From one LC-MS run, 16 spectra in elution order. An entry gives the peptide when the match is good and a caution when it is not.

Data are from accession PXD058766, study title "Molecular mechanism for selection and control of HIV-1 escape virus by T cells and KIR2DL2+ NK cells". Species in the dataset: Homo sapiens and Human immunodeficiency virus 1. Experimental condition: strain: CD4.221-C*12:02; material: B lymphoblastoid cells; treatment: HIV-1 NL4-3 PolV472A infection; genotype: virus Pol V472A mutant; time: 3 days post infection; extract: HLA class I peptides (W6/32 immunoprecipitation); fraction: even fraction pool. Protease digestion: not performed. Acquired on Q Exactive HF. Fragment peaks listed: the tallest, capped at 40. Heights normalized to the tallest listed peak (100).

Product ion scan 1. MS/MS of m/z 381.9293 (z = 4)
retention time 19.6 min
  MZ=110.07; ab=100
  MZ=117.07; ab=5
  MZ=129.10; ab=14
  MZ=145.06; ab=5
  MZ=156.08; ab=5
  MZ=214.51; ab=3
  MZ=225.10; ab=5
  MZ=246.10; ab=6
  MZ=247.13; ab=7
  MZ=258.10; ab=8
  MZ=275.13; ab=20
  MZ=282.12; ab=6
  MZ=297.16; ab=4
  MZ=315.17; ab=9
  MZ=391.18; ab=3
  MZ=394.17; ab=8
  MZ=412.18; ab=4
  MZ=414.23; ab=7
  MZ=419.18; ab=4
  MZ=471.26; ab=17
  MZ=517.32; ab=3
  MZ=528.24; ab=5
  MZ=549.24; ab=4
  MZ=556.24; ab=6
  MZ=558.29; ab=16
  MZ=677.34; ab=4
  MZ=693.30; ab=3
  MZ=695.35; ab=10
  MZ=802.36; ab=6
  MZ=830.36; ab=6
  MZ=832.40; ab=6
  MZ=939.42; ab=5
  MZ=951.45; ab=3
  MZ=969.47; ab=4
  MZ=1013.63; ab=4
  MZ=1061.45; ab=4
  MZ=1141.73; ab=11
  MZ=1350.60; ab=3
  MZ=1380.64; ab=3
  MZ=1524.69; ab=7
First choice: EQPGHGHSHSGQGPI (prob. 0.85)
Marked peaks: 414.23: y4 | 471.26: y5 | 558.29: y6 | 695.35: y7 | 412.18: b4 | 549.24: b5 | 275.13: b5++ | 830.36: b8 | 556.24: b11++ | 677.34: y7-H2O | 394.17: b4-H2O | 802.36: a8 | 1524.69: prec | 117.07: SG-CO internal | 145.06: SG internal | 225.10: HS internal | 282.12: GHS internal | 419.18: HGHS internal | 110.07: imm. H

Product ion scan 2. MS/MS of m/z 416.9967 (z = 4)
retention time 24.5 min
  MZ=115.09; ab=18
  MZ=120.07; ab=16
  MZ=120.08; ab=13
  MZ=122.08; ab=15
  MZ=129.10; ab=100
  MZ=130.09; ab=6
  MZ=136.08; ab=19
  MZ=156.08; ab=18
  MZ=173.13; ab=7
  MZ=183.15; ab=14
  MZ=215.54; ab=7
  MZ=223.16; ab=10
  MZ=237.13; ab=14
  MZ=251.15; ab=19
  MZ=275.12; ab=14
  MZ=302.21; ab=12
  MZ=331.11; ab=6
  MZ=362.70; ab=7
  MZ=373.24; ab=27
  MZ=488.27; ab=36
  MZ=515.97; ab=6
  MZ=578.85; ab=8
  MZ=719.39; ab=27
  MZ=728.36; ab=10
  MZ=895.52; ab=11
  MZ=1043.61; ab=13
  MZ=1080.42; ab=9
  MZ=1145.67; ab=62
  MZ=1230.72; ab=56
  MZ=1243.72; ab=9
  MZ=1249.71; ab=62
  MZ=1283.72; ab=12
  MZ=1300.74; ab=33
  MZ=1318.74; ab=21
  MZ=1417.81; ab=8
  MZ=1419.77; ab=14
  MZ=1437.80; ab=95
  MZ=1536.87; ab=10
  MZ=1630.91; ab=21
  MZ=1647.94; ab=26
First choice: KVHGSLARAGKVRGQT (prob. 0.90)
Marked peaks: 120.07: y1 | 1043.61: y10 | 578.85: y11++ | 1243.72: y12 | 1300.74: y13 | 1437.80: y14 | 1536.87: y15 | 515.97: b15+++ | 1283.72: y13-NH3

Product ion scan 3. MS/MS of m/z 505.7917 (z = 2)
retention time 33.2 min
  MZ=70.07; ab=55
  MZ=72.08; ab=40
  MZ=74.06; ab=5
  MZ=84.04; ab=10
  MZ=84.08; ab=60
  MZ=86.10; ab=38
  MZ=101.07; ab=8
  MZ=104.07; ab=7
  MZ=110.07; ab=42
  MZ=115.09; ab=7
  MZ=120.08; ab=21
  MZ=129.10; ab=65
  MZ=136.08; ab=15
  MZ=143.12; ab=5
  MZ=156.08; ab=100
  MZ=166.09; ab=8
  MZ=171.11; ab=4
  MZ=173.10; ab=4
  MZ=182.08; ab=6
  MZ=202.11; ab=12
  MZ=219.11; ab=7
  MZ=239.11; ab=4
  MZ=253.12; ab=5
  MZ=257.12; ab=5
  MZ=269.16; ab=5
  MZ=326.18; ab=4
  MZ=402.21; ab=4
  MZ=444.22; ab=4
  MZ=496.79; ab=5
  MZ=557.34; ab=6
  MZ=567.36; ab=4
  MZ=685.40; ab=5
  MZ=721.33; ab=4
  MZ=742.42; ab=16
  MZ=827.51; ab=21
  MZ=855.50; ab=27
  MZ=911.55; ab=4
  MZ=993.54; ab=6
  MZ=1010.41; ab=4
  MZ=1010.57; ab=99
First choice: RTSVIQGIH (prob. 0.99)
Marked peaks: 156.08: y1 | 269.16: y2 | 326.18: y3 | 557.34: b5 | 685.40: b6 | 742.42: b7 | 855.50: b8 | 219.11: y4-NH3++ | 827.51: a8 | 496.79: prec-H2O++ | 1010.57: prec | 72.08: imm. V | 74.06: imm. T | 84.04: imm. Q-NH3 | 86.10: imm. L/I | 101.07: imm. Q | 110.07: imm. H

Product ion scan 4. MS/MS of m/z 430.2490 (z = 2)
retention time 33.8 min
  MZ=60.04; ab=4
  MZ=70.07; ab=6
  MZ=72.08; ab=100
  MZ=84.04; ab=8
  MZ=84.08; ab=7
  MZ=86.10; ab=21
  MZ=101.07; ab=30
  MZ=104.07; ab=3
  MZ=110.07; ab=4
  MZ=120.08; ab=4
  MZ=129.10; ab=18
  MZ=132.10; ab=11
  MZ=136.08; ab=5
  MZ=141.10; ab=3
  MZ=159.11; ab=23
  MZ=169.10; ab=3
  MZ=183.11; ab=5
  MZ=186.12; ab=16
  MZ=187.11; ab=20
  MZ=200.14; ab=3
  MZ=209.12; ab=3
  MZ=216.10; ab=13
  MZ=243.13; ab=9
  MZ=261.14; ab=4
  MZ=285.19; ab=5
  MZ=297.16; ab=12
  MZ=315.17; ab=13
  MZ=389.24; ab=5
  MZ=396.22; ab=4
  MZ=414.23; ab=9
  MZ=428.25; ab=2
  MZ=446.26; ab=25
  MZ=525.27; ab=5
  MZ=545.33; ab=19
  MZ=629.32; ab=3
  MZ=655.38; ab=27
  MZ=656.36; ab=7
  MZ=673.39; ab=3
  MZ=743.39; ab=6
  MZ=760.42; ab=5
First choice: VSQVGKEL (prob. 0.99)
Marked peaks: 132.10: y1 | 261.14: y2 | 389.24: y3 | 446.26: y4 | 545.33: y5 | 673.39: y6 | 760.42: y7 | 187.11: b2 | 315.17: b3 | 414.23: b4 | 243.13: y2-H2O | 428.25: y4-H2O | 655.38: y6-H2O | 656.36: y6-NH3 | 743.39: y7-NH3 | 169.10: b2-H2O | 297.16: b3-H2O | 396.22: b4-H2O | 159.11: a2 | 186.12: GK internal | 216.10: SQ internal | 285.19: VGK internal | 60.04: imm. S | 72.08: imm. V | 84.04: imm. E-H2O | 84.08: imm. K-NH3 | 86.10: imm. L/I | 101.07: imm. Q

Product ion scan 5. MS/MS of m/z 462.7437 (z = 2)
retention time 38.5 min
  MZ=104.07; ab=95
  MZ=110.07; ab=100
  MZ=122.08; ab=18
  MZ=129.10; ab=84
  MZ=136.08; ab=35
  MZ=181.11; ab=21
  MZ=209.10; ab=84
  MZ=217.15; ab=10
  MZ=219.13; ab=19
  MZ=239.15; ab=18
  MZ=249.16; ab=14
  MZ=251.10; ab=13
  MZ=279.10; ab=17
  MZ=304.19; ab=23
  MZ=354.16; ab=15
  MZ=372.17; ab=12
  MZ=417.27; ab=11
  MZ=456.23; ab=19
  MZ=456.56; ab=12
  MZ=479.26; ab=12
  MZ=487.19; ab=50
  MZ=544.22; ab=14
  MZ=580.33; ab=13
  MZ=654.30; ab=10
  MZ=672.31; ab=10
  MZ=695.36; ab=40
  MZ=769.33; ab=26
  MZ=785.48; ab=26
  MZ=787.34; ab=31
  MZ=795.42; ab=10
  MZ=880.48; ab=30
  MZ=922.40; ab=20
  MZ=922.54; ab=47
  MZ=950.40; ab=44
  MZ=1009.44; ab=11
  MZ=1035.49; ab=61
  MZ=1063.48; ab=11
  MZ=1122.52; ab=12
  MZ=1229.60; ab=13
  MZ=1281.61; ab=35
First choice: HIIDPATSA (prob. 0.60)
Marked peaks: 479.26: b4 | 110.07: imm. H

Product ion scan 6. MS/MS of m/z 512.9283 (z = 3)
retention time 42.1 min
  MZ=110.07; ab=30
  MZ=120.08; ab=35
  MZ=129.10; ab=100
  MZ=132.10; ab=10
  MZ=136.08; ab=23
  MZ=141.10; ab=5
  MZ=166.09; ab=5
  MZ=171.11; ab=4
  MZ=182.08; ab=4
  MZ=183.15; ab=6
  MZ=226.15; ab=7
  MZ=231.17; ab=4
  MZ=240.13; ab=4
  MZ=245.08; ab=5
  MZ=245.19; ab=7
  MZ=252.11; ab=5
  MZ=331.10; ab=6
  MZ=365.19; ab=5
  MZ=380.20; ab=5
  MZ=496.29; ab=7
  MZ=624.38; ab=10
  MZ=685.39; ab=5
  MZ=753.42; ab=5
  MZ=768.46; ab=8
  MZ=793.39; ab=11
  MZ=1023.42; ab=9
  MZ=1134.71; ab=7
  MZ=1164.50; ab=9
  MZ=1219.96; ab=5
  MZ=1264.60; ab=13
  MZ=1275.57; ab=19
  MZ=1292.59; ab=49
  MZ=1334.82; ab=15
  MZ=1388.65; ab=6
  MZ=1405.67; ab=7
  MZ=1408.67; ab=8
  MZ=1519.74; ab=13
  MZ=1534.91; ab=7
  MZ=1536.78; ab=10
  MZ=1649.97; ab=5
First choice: KDEFTYEKGGHLI (prob. 0.99)
Marked peaks: 132.10: y1 | 245.19: y2 | 496.29: y5 | 624.38: y6 | 753.42: y7 | 1408.67: y12 | 1292.59: b11 | 1405.67: b12 | 252.11: b4-NH3++ | 1275.57: b11-NH3 | 1388.65: b12-NH3 | 1264.60: a11 | 1536.78: prec | 245.08: DE internal | 365.19: GGHL internal | 380.20: KGGH internal | 110.07: imm. H | 120.08: imm. F | 136.08: imm. Y

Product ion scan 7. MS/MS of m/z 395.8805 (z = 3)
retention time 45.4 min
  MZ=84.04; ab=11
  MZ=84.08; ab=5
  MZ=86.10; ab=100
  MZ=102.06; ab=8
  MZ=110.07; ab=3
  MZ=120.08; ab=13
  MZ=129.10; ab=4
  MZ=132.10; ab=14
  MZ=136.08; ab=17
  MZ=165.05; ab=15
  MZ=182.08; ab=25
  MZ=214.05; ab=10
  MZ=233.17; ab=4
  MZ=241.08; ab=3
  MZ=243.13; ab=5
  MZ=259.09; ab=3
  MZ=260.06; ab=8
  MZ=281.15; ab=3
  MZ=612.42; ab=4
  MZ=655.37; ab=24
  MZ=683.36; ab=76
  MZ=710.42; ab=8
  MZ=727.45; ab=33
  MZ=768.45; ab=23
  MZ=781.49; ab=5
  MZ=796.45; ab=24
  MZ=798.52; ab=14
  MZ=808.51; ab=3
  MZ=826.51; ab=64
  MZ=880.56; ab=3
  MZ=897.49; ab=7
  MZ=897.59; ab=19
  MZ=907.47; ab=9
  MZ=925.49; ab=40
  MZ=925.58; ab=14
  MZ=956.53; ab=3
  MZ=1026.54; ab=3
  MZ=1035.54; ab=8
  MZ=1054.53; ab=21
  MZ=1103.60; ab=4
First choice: FIREHIEEL (prob. 0.98)
Marked peaks: 132.10: y1 | 683.36: b5 | 796.45: b6 | 925.49: b7 | 1054.53: b8 | 243.13: y2-H2O | 233.17: a2 | 655.37: a5 | 768.45: a6 | 897.49: a7 | 1026.54: a8 | 241.08: EE-H2O internal | 259.09: EE internal | 84.04: imm. E-H2O | 86.10: imm. L/I | 102.06: imm. E | 110.07: imm. H | 120.08: imm. F

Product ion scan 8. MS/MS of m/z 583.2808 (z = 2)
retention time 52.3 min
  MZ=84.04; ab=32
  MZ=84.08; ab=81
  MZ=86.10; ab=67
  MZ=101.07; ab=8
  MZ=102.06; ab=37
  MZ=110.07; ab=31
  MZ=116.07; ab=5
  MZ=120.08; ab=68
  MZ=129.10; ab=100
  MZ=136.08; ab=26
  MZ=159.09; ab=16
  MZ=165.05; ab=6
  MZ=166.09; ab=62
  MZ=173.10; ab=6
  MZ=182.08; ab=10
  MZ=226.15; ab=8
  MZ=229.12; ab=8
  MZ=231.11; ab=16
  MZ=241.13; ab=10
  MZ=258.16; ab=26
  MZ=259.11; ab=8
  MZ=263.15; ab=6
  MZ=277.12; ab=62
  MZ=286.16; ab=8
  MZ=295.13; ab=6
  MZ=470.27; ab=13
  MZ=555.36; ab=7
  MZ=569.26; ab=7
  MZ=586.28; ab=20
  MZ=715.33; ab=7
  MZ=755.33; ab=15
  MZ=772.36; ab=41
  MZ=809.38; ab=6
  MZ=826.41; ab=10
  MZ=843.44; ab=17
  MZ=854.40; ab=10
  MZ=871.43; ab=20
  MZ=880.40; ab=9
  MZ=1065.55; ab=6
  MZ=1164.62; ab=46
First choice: WVKDENVEF (prob. 0.99)
Marked peaks: 166.09: y1 | 295.13: y2 | 880.40: y7 | 286.16: b2 | 772.36: b6 | 871.43: b7 | 277.12: y2-H2O | 755.33: b6-NH3 | 854.40: b7-NH3 | 258.16: a2 | 843.44: a7 | 84.04: imm. E-H2O | 84.08: imm. K-NH3 | 102.06: imm. E | 120.08: imm. F | 159.09: imm. W

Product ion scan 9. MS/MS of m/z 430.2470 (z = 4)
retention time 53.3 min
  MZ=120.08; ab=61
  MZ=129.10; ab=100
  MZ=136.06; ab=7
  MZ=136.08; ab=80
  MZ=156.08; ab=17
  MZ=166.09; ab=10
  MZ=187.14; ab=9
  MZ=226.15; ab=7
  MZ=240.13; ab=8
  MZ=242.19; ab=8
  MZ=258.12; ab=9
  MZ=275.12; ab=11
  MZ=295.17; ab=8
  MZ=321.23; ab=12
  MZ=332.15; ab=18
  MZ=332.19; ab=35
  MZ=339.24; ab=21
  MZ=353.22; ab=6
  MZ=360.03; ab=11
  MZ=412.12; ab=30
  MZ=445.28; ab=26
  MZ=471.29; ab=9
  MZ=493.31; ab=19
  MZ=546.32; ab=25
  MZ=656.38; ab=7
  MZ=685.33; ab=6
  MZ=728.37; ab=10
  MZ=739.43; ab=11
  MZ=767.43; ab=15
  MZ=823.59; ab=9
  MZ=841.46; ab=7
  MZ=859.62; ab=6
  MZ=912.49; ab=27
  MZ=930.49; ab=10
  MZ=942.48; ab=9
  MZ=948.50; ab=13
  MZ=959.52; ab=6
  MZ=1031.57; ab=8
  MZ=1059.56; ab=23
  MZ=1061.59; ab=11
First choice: VKEFSHIAFLTIKGAG (prob. 0.90)
Marked peaks: 332.19: y4 | 445.28: y5 | 546.32: y6 | 728.37: b6 | 841.46: b7 | 912.49: b8 | 1059.56: b9 | 1031.57: a9 | 120.08: imm. F
Apparently also in the isolation window: KPIPGYIVRNFHYL, 4+, precursor 430.00. Ions: 226.15: b2 | 295.17: y2 | 339.24: b3 | 493.31: b5 | 656.38: b6 | 948.50: y7 | 1061.59: y8

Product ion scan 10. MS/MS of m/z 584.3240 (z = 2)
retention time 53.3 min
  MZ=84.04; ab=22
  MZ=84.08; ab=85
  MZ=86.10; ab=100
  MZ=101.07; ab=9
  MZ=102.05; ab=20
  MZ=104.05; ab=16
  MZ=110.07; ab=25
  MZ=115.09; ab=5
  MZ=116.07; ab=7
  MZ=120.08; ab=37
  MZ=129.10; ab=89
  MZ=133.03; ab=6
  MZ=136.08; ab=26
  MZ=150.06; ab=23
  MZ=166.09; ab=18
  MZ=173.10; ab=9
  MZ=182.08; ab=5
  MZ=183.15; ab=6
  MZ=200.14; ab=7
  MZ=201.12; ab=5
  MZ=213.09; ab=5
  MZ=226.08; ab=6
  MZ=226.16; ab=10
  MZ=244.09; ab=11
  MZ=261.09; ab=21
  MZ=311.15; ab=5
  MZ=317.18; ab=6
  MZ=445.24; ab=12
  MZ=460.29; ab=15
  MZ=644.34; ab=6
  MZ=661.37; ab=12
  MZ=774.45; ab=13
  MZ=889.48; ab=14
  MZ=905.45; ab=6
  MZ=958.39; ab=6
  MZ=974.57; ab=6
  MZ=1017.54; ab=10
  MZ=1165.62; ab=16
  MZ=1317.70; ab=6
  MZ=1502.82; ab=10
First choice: KAKEFVADIF (prob. 0.90)
Marked peaks: 166.09: y1 | 200.14: b2 | 774.45: b7 | 889.48: b8 | 445.24: b8++ | 84.04: imm. E-H2O | 84.08: imm. K-NH3 | 86.10: imm. L/I | 102.05: imm. E | 120.08: imm. F

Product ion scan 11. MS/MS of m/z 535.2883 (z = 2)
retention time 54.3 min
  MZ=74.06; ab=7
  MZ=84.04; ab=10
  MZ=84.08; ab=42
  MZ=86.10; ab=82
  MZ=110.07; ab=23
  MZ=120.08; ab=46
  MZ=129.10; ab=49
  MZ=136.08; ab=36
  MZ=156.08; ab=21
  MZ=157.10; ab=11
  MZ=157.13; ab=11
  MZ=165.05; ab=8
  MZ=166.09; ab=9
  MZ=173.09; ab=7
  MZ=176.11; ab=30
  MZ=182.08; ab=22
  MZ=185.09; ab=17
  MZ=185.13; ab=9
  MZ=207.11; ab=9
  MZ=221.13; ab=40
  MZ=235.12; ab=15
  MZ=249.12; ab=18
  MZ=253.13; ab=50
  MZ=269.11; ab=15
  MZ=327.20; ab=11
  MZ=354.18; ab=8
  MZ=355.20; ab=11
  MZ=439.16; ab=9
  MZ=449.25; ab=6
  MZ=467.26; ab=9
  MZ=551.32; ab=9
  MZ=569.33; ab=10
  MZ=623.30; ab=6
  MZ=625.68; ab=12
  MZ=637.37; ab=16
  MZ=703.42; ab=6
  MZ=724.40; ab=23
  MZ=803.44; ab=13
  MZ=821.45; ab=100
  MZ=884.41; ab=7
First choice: FTPSGILTPH (prob. 0.99)
Marked peaks: 156.08: y1 | 253.13: y2 | 354.18: y3 | 467.26: y4 | 637.37: y6 | 724.40: y7 | 821.45: y8 | 249.12: b2 | 235.12: y2-H2O | 449.25: y4-H2O | 803.44: y8-H2O | 221.13: a2 | 157.10: PS-CO internal | 185.09: PS internal | 355.20: PSGI internal | 569.33: PSGILT internal | 74.06: imm. T | 86.10: imm. L/I | 110.07: imm. H | 120.08: imm. F

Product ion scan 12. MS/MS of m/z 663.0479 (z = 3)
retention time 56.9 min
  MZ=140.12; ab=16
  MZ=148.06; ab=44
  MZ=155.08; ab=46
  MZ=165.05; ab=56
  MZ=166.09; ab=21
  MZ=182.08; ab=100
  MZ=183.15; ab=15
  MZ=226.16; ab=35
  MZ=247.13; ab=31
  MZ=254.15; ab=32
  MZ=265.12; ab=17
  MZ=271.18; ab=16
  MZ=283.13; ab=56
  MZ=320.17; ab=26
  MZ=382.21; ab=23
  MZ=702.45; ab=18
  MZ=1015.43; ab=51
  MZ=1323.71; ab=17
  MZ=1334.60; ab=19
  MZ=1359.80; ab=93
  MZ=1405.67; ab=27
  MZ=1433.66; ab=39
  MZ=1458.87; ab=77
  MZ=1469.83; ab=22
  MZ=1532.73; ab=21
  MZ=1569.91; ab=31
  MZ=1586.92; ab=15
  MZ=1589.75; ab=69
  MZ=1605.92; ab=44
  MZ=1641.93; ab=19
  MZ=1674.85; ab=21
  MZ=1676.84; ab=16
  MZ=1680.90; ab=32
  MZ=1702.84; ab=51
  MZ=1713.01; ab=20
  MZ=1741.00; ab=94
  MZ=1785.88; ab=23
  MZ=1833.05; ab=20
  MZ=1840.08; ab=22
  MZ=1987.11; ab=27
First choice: GPVQPLFKFKKIEEVVE (prob. 0.90)
Marked peaks: 148.06: y1 | 247.13: y2 | 1605.92: y13 | 1833.05: y15 | 155.08: b2 | 254.15: b3 | 382.21: b4 | 1641.93: b14 | 1741.00: b15 | 1840.08: b16 | 226.16: a3 | 1713.01: a15

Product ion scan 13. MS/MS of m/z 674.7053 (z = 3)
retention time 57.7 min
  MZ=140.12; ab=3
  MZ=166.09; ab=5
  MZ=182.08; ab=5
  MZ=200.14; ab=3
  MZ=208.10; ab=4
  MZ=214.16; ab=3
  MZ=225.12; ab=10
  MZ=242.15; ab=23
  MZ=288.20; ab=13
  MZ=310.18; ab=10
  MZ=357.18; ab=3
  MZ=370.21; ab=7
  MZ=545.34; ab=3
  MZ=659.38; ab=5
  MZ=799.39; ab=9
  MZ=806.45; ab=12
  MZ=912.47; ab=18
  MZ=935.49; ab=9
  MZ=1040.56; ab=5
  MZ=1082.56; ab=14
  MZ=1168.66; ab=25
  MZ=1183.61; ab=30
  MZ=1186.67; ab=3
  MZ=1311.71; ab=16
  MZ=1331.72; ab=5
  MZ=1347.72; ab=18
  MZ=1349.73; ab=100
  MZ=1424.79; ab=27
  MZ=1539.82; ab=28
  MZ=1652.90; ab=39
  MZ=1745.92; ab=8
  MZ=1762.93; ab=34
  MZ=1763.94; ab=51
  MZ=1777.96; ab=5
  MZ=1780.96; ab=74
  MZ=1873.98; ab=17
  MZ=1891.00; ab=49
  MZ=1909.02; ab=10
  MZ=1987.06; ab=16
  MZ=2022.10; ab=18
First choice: IQQLDLKTFEFNKELR (prob. 0.99)
Marked peaks: 288.20: y2 | 545.34: y4 | 659.38: y5 | 806.45: y6 | 935.49: y7 | 1082.56: y8 | 1183.61: y9 | 1311.71: y10 | 1424.79: y11 | 1539.82: y12 | 1652.90: y13 | 1780.96: y14 | 1909.02: y15 | 242.15: b2 | 370.21: b3 | 1762.93: y14-H2O | 1763.94: y14-NH3 | 1891.00: y15-H2O | 225.12: b2-NH3 | 214.16: a2 | 2022.10: prec | 357.18: QLD internal

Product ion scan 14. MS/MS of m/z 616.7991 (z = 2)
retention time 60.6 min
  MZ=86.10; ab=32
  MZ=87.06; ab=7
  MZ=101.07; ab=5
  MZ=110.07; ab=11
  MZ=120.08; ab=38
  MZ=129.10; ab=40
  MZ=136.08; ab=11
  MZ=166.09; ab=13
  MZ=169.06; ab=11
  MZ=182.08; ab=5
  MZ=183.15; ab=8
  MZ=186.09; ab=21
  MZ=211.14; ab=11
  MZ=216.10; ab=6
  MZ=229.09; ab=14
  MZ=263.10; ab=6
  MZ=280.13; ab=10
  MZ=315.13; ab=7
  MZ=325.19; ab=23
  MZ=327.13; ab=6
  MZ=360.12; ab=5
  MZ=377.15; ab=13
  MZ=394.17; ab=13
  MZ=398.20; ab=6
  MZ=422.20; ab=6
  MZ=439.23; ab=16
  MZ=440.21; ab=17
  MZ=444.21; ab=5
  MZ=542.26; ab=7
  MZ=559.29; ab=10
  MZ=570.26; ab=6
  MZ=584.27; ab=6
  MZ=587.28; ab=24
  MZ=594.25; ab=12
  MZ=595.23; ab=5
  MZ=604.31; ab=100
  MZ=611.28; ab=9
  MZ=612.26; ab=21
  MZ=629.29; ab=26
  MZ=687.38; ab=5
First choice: GQETNVPLNNF (prob. 0.99)
Marked peaks: 166.09: y1 | 280.13: y2 | 394.17: y3 | 604.31: y5 | 186.09: b2 | 315.13: b3 | 629.29: b6 | 263.10: y2-NH3 | 377.15: y3-NH3 | 587.28: y5-NH3 | 169.06: b2-NH3 | 611.28: b6-H2O | 612.26: b6-NH3 | 183.15: PL-CO internal | 211.14: PL internal | 216.10: TN internal | 229.09: NN internal | 325.19: PLN internal | 439.23: PLNN internal | 444.21: ETNV internal | 86.10: imm. L/I | 87.06: imm. N | 101.07: imm. Q | 120.08: imm. F

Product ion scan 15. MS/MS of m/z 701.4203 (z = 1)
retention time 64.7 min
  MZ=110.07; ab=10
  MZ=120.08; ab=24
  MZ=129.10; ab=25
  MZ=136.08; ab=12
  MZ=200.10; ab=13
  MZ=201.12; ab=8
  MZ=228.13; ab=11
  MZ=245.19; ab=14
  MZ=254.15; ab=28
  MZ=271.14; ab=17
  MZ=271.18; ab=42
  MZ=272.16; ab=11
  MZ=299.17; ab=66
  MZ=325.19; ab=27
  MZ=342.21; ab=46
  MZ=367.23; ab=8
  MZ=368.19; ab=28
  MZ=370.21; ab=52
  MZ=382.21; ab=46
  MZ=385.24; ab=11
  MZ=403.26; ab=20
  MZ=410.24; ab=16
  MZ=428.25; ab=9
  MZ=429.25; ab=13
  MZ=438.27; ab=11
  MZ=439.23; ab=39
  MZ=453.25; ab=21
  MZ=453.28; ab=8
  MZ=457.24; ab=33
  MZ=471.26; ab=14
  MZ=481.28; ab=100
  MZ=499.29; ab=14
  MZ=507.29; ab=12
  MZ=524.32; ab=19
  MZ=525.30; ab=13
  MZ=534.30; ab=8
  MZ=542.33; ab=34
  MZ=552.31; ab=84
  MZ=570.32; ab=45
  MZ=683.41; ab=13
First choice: AAGVASLL (prob. 0.95)
Marked peaks: 245.19: y2 | 403.26: y4 | 200.10: b3 | 299.17: b4 | 370.21: b5 | 457.24: b6 | 570.32: b7 | 385.24: y4-H2O | 439.23: b6-H2O | 552.31: b7-H2O | 271.18: a4 | 342.21: a5 | 429.25: a6 | 542.33: a7 | 683.41: prec-H2O | 228.13: AGV internal | 254.15: ASL-H2O internal | 272.16: ASL internal

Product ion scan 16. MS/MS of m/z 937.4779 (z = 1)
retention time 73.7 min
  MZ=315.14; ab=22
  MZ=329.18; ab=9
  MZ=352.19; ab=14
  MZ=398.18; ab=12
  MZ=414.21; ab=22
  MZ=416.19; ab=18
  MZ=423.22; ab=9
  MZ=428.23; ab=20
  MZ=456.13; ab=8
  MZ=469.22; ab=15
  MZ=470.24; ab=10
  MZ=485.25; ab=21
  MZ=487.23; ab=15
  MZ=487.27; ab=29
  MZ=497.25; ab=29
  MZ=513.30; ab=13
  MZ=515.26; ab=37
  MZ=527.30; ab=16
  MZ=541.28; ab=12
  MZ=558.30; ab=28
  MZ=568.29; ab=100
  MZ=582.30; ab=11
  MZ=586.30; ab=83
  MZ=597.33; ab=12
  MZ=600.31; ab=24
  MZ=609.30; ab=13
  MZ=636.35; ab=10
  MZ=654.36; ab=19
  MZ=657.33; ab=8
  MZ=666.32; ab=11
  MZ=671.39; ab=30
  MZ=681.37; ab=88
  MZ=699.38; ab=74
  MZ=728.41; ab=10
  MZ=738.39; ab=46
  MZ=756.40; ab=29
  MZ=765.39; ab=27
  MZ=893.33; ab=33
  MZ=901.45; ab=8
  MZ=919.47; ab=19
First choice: TAVGWALGY (prob. 0.99)
Marked peaks: 352.19: y3 | 423.22: y4 | 609.30: y5 | 666.32: y6 | 765.39: y7 | 329.18: b4 | 515.26: b5 | 586.30: b6 | 699.38: b7 | 756.40: b8 | 497.25: b5-H2O | 568.29: b6-H2O | 681.37: b7-H2O | 738.39: b8-H2O | 487.27: a5 | 558.30: a6 | 671.39: a7 | 728.41: a8 | 919.47: prec-H2O | 315.14: GWA internal | 414.21: AVGW internal | 428.23: GWAL internal